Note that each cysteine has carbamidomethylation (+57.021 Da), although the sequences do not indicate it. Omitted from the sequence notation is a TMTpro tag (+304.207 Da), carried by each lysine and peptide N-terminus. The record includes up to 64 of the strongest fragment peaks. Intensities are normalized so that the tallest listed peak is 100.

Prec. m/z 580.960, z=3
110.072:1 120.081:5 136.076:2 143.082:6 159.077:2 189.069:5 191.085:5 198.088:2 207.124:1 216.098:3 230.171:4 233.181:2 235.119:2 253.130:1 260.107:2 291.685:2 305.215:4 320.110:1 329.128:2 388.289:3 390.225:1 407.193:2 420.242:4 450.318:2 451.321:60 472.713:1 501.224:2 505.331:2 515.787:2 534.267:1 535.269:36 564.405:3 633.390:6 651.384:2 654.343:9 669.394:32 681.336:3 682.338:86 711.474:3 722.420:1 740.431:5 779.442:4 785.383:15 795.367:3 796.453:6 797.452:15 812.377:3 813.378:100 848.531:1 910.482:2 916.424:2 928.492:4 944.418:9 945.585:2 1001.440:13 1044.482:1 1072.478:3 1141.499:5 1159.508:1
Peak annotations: y1+ +K = 451.321, y2++ +M = 291.685, y3+ +S = 669.394, y4+ +A = 740.431, y5+ +G = 797.452, y6+ +M = 928.492, b1+ +D = 420.242, b2+ +D = 535.269, b3+ +F = 682.338, b4+ +M = 813.378, b5+ +M = 944.418, b6+ +G = 1001.440, b7+ +A = 1072.478, b8+ +S = 1159.508, y3-H2O+ = 651.384, y4-H2O+ = 722.420, y5-H2O+ = 779.442, y5-H2O++ = 390.225, y6-H2O+ = 910.482, b4-H2O+ = 795.367, b8-H2O+ = 1141.499, a3+ = 654.343, a4+ = 785.383, a5+ = 916.424, a7+ = 1044.482, int(AS) = 159.077, int(MG) = 189.069, int(GAS-H2O) = 198.088, int(GAS) = 216.098, int(MGA) = 260.107, int(MMG) = 320.110, immonium F = 120.081, whole tag = 305.215
Sequence: DDFMMGASMK
Estimated confidence: 99%
Calculated monoisotopic mass: 1739.8542 Da
Intensity explained: 87%
Backbone bonds with an ion: 9 of 9
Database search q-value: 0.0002
From protein: RRP15-like protein (Rrp15, Q9CYX7)
Observed mass: 1739.858 Da
Residues whose order the peaks leave open: none

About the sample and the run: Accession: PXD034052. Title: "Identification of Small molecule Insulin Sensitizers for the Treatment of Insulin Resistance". Taxonomy: Mus musculus. Sample details: multiplex: pooled TMTpro-16plex channels of mixed experimental conditions. Peptides were produced with trypsin as the protease. Spectra from Orbitrap Eclipse, fragmentation method HCD.